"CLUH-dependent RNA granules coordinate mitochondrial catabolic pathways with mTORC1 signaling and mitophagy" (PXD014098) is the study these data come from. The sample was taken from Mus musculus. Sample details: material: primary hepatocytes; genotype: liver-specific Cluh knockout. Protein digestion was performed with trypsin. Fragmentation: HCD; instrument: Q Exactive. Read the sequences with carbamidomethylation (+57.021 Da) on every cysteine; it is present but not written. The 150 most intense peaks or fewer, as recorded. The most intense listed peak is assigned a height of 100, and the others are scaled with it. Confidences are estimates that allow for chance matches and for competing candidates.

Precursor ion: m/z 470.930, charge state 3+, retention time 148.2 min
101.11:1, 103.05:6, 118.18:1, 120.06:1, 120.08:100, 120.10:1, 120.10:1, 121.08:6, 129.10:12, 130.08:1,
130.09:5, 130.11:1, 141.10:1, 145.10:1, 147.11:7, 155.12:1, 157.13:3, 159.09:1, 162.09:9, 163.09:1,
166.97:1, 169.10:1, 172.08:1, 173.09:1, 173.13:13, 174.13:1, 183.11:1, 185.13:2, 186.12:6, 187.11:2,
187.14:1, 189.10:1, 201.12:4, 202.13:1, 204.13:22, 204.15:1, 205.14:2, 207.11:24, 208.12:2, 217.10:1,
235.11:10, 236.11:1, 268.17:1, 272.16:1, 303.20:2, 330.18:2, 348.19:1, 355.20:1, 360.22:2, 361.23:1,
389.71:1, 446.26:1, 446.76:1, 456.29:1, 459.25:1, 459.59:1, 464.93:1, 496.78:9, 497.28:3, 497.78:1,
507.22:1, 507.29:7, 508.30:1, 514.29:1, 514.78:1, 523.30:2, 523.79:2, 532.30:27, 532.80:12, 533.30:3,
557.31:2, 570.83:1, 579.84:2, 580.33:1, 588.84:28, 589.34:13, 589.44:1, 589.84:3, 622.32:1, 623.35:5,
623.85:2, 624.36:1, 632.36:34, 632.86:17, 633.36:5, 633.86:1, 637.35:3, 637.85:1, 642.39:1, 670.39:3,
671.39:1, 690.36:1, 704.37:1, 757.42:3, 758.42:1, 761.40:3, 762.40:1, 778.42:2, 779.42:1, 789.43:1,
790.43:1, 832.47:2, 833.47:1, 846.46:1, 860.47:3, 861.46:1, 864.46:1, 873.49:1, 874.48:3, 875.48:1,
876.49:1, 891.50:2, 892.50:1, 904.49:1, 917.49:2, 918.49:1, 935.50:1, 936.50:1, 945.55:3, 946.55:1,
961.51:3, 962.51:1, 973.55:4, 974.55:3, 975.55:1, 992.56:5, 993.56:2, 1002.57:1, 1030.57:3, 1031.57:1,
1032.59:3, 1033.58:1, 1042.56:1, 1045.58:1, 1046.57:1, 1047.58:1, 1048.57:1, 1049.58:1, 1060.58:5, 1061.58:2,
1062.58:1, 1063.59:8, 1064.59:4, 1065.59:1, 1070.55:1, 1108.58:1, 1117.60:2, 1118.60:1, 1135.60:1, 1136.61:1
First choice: FSIATLRDFGVGK - very high, 99%
Modifications: none | Formula: C65H103N17O18 | Theoretical neutral mass: 1409.7667 Da | Matched intensity: 82% | Cleavages seen: 12 of 12 | Source protein: Cytochrome P450 2A5 (Cyp2a5, P20852) | Organism: Mus musculus | Measured neutral mass: 1409.768 Da | Order not shown by the fragments: none
Interpreted peaks:
120.08,F immonium
632.36,y12^2+
588.84,y11^2+
532.30,y10^2+
207.11,a2
204.13,y2
632.86,y12^2+ isotope
173.13,internal SI-CO
589.34,y11^2+ isotope
532.80,y10^2+ isotope
129.10,y1-H2O
235.11,b2
496.78,y9^2+
1063.59,y10
147.11,y1
507.29,y5
121.08,F immonium isotope
186.12,y2-H2O
130.09,y1-NH3
623.35,y12-H2O^2+
633.36,y12^2+ 2nd isotope
992.56,y9
201.12,internal SI
1064.59,y10 isotope
761.40,y7-NH3
497.28,y9^2+ isotope
874.48,y8-NH3
589.84,y11^2+ 2nd isotope
533.30,y10^2+ 2nd isotope
157.13,internal IA-CO
303.20,y3
360.22,y4
579.84,y11-H2O^2+
208.12,a2 isotope
523.30,y10-H2O^2+
330.18,b3-H2O
891.50,y8
185.13,internal IA
623.85,y12-H2O^2+ isotope
187.11,y2-NH3
993.56,y9 isotope
778.42,y7
205.14,y2 isotope
523.79,y10-H2O^2+ isotope
217.10,b2-H2O
272.16,internal SIA
508.30,y5 isotope
446.26,y8^2+
622.32,y6
1045.58,y10-H2O
875.48,y8-NH3 isotope
762.40,y7-NH3 isotope
580.33,y11-H2O^2+ isotope
236.11,b2 isotope
1046.57,y10-NH3
892.50,y8 isotope
497.78,y9^2+ 2nd isotope
174.13,internal SI-CO isotope
101.11,K immonium
904.49,b8
446.76,y8^2+ isotope
624.36,y12-H2O^2+ 2nd isotope
1047.58,y10-NH3 isotope
173.09,internal AT
183.11,internal SI-H2O
145.10,internal AT-CO
130.11,y1-H2O isotope
389.71,y7^2+
348.19,b3
361.23,y4 isotope
1065.59,y10 2nd isotope
873.49,y8-H2O
876.49,a8
464.93,parent-H2O^3+
355.20,y10^3+
202.13,internal SI isotope
779.42,y7 isotope
1108.58,b10